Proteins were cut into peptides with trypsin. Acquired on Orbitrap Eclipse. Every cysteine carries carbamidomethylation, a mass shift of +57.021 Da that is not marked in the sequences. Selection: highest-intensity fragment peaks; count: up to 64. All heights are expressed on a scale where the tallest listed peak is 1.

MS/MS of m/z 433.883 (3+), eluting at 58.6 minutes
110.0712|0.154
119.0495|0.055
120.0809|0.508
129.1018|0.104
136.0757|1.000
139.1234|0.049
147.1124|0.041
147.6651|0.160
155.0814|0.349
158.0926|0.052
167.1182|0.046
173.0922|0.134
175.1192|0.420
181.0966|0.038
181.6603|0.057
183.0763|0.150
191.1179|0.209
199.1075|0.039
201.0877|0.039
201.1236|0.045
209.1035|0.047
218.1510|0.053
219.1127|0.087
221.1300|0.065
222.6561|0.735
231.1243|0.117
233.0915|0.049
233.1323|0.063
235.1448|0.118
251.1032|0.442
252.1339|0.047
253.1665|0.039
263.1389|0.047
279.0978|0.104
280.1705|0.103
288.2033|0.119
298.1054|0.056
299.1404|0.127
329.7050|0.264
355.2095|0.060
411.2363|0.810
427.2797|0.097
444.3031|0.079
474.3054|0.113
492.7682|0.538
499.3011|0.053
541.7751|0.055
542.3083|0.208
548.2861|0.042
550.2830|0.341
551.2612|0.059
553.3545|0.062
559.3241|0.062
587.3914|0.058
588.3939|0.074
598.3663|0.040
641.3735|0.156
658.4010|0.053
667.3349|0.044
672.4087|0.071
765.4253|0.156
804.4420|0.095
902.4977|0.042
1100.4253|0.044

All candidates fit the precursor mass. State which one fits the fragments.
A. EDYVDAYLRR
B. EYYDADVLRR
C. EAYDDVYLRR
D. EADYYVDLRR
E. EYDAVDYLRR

Choice D (EADYYVDLRR).

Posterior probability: 99%
Annotated peaks: {"Y immonium": 136.0757, "y(1)-17": 158.0926, "a(2)": 173.0922, "y(1)": 175.1192, "b(2)-18": 183.0763, "b(2)": 201.0877, "y(3)^2+": 222.6561, "internal YV-28": 235.1448, "internal DY-28": 251.1032, "internal YV": 263.1389, "internal DY": 279.0978, "y(4)^2+": 280.1705, "b(3)-18": 298.1054, "y(5)^2+": 329.7050, "y(6)^2+": 411.2363, "y(3)-17": 427.2797, "y(3)": 444.3031, "y(7)^2+": 492.7682, "y(8)-17^2+": 541.7751, "y(4)-17": 542.3083, "y(8)^2+": 550.2830, "y(5)-17": 641.3735, "y(5)": 658.4010, "y(6)-17": 804.4420}